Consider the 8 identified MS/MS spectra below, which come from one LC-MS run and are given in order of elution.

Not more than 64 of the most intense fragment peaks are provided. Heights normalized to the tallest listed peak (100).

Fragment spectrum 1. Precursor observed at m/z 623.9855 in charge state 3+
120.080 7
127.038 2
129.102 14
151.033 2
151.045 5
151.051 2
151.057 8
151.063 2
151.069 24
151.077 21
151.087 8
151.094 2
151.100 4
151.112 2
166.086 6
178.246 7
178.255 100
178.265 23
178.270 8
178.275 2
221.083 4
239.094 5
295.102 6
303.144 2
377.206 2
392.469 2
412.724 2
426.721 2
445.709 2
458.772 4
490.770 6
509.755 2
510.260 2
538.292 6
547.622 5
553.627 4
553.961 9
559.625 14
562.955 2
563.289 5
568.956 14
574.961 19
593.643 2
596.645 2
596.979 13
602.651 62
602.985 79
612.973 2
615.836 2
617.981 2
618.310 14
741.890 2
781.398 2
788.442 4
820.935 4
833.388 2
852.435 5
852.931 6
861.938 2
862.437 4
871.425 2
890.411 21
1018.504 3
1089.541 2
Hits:
- KSRM[+15.9949]YVAKGSARESHF (90%)
Calculated mass: 1868.9316 Da
Explained intensity: 38%
Backbone bonds with an ion: 7 of 15
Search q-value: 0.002
Organism: Homo sapiens
Ion assignments:
mz,ion
602.985,precursor-CH4SO^3+i
602.651,precursor-CH4SO^3
890.411,y8
618.310,precursor-NH3^3
120.080,imm F
490.770,b8^2
852.931,b15^2
166.086,y1
852.435,b7
788.442,b7-CH4SO
1018.504,y9
426.721,b7^2
617.981,precursor-H2O^3
833.388,y7
303.144,y2
1089.541,y10
445.709,y8^2
781.398,b6
510.260,y9^2+i
871.425,y15^2
509.755,y9^2

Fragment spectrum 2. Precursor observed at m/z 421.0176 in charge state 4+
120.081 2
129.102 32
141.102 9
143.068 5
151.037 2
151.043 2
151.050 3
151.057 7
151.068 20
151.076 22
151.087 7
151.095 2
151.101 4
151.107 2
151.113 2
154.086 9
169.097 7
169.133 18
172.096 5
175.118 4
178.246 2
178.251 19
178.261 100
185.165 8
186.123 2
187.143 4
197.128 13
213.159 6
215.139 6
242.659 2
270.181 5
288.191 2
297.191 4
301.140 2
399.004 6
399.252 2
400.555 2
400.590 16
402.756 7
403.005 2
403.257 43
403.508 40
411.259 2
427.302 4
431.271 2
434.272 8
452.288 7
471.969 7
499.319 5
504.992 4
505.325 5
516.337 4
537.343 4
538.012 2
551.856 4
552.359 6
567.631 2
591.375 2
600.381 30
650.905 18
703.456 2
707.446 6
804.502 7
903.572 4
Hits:
- APVLTPAKVTGKSKKR (99%)
Calculated mass: 1680.0410 Da
Explained intensity: 42%
Backbone bonds with an ion: 11 of 15
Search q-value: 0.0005
Organism: Homo sapiens
Ion assignments:
mz,ion
403.257,y15^4
403.508,y15^4+i
600.381,y11^2
650.905,y12^2
400.590,y11^3
141.102,a2
434.272,y12^3
452.288,y8^2
151.087,b2-H2O
804.502,y7
402.756,y7^2
169.097,b2
471.969,y13^3
707.446,y13^2
505.325,y14^3+i
516.337,y9^2
537.343,y15^3
551.856,y10^2
504.992,y14^3
903.572,y8
297.191,int(PAK)
175.118,y1
411.259,int(PVLT)
703.456,y6
591.375,y11-H2O^2

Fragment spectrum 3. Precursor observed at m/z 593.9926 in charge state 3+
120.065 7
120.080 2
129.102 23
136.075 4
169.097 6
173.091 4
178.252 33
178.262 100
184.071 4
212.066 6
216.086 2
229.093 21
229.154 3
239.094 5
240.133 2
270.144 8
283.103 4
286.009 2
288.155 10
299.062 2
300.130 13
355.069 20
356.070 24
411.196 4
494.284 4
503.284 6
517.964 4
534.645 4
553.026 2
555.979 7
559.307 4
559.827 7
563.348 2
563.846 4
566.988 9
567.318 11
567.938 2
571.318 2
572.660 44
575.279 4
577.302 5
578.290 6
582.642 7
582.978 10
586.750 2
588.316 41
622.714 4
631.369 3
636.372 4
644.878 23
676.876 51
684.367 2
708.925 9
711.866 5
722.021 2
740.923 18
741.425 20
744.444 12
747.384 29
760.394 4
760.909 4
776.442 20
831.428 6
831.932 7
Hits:
- NNAKYAISM[+15.9949]ARKIGAR (90%)
Calculated mass: 1778.9574 Da
Explained intensity: 44%
Backbone bonds with an ion: 6 of 15
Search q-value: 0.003
Organism: Homo sapiens
Ion assignments:
mz,ion
676.876,y12^2
572.660,precursor-CH4SO^3
588.316,precursor-NH3^3
644.878,y12-CH4SO^2
229.093,b2
741.425,y13^2+i
776.442,y14^2
740.923,y13^2
300.130,b3
744.444,y14-CH4SO^2
708.925,y13-CH4SO^2
555.979,y15^3
559.827,y10^2
503.284,y9^2
212.066,b2-NH3
517.964,y14^3
494.284,y9-H2O^2
136.075,imm Y
411.196,b4-NH3
283.103,b3-NH3

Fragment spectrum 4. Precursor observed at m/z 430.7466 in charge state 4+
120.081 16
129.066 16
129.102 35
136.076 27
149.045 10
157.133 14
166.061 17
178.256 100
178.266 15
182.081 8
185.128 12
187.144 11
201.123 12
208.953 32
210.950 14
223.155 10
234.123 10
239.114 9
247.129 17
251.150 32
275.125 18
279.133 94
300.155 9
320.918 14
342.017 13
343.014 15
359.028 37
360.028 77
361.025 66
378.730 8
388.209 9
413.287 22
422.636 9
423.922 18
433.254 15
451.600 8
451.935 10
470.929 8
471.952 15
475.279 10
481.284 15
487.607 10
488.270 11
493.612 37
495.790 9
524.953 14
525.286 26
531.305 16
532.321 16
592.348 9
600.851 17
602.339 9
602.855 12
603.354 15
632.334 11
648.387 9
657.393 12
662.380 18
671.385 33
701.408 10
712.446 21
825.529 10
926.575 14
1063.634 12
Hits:
- GAIHHTISVRVKAAPY (90%)
Calculated mass: 1718.9580 Da
Explained intensity: 25%
Backbone bonds with an ion: 7 of 15
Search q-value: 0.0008
Organism: Homo sapiens
Ion assignments:
mz,ion
279.133,y2
493.612,y13^3
671.385,y12^2
136.076,imm Y
662.380,y12-H2O^2
129.066,b2
531.305,y14^3
481.284,b14^3
603.354,y11^2+i
602.855,y11^2
300.155,b6-H2O^2
388.209,int(IHH)
495.790,y9^2
182.081,y1

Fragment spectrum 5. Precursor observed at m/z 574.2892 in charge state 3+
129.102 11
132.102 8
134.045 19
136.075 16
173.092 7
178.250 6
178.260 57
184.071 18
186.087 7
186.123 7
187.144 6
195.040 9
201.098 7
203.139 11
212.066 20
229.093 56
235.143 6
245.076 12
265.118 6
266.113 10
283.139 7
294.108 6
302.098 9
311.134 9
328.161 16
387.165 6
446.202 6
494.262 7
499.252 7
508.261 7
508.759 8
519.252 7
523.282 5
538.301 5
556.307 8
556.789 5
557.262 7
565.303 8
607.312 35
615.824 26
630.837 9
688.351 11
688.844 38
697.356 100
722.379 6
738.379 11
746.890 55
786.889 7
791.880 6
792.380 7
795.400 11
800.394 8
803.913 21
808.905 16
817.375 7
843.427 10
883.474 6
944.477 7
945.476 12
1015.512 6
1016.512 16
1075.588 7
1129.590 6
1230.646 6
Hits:
- NNVYTIAKRNVEGQD (90%)
Calculated mass: 1719.8540 Da
Explained intensity: 63%
Backbone bonds with an ion: 9 of 14
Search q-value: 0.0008
Organism: Homo sapiens
Ion assignments:
mz,ion
697.356,y12^2
229.093,b2
746.890,y13^2
688.844,y12-NH3^2
607.312,y11-NH3^2
615.824,y11^2
803.913,y14^2
212.066,b2-NH3
134.045,y1
136.075,imm Y
328.161,b3
1016.512,y9
945.476,y8
245.076,y2-NH3
738.379,y13-NH3^2
795.400,y14-NH3^2
688.351,y12-H2O^2
311.134,b3-NH3
302.098,y3-NH3
565.303,y10^2
508.759,y9^2
201.098,a2
186.087,int(GQ)
817.375,y7
1230.646,y11
1129.590,y10
265.118,int(YT)
556.789,y10-NH3^2

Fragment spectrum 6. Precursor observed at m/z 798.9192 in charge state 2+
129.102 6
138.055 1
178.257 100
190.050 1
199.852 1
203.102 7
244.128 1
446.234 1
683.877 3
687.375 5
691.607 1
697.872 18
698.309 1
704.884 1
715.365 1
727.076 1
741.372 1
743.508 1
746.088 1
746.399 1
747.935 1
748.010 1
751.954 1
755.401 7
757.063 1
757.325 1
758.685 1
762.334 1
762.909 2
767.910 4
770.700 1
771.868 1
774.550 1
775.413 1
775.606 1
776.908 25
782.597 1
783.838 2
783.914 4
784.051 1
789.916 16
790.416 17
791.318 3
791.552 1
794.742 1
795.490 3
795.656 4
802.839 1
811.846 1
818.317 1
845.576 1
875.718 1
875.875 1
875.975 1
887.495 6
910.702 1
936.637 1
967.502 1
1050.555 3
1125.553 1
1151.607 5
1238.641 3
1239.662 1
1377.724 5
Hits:
- TSTRTYSLGSALRPS (99%)
Calculated mass: 1595.8267 Da
Explained intensity: 30%
Backbone bonds with an ion: 9 of 14
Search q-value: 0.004
Organism: Homo sapiens
Ion assignments:
mz,ion
697.872,b13^2
790.416,precursor-NH3^2
789.916,precursor-H2O^2
203.102,y2
887.495,y9
1151.607,y11
1377.724,b13-NH3
687.375,y7
1050.555,y10
1238.641,b12
446.234,b4
746.399,b14^2
1125.553,b11
704.884,y13^2

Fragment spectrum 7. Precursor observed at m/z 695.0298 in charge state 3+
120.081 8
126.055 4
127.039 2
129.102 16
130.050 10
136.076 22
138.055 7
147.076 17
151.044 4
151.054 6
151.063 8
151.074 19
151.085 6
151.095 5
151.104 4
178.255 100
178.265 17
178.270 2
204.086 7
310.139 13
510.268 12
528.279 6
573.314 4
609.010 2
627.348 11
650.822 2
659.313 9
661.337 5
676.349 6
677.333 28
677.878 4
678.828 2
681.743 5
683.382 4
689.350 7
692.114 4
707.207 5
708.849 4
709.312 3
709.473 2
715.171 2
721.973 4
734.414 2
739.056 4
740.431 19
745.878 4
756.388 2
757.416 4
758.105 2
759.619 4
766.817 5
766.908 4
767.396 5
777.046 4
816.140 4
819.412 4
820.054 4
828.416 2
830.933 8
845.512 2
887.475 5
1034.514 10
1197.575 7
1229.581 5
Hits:
- SPTNKVIPTSSEKYQIYQ (90%)
Calculated mass: 2082.0633 Da
Explained intensity: 27%
Backbone bonds with an ion: 7 of 17
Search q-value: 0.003
Organism: Homo sapiens
Ion assignments:
mz,ion
136.076,imm Y
740.431,b7
147.076,y1
310.139,y2
510.268,b5-H2O
627.348,b6
130.050,y1-NH3
830.933,b15^2
689.350,precursor-NH3^3
528.279,b5
887.475,b16^2
1229.581,y10-NH3
766.908,b14^2

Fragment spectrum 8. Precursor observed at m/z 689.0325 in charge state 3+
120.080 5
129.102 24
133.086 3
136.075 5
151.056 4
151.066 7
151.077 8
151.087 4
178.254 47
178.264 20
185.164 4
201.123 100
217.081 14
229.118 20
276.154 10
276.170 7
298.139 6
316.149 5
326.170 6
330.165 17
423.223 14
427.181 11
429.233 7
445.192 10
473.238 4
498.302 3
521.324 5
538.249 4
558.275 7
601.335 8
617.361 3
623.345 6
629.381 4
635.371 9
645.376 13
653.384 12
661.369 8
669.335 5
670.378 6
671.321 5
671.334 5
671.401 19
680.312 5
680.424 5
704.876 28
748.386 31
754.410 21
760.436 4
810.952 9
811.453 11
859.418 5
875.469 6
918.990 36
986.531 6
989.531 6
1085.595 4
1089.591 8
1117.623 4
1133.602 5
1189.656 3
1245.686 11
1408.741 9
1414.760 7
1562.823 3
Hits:
- DISELVYGAKLQPLDFKE (99%)
Calculated mass: 2064.0779 Da
Explained intensity: 63%
Backbone bonds with an ion: 13 of 17
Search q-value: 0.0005
Organism: Homo sapiens
Ion assignments:
mz,ion
201.123,a2
918.990,y16^2
748.386,y6
704.876,y12^2
754.410,y13^2
229.118,b2
330.165,int(ISE)
217.081,int(SE)
423.223,y3
811.453,y14^2+i
1245.686,y11
427.181,b4-H2O
445.192,b4
276.154,y2
1408.741,y12
810.952,y14^2
601.335,int(PLDFK)
1414.760,b13
429.233,int(SELV)
276.170,int(FK)
558.275,b5
623.345,y11^2
875.469,y15^2
989.531,y8
298.139,b3-H2O
326.170,y5^2
859.418,b8-H2O
120.080,imm F
316.149,b3
136.075,imm Y
1117.623,y9
538.249,y4
473.238,int(PLDF)

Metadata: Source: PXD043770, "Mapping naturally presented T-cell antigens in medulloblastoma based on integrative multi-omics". Sample: Homo sapiens. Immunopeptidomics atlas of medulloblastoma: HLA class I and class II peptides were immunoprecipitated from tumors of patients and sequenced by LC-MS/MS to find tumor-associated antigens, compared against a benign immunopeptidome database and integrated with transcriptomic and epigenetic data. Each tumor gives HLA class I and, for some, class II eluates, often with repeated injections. Conditions of this sample: material: brain tumor tissue; clinical group: medulloblastoma; extract: HLA class II immunoprecipitation (Tü39 and L243). The workflow contained no protease digestion step. Mass spectrometer Orbitrap Fusion Lumos, fragmentation HCD.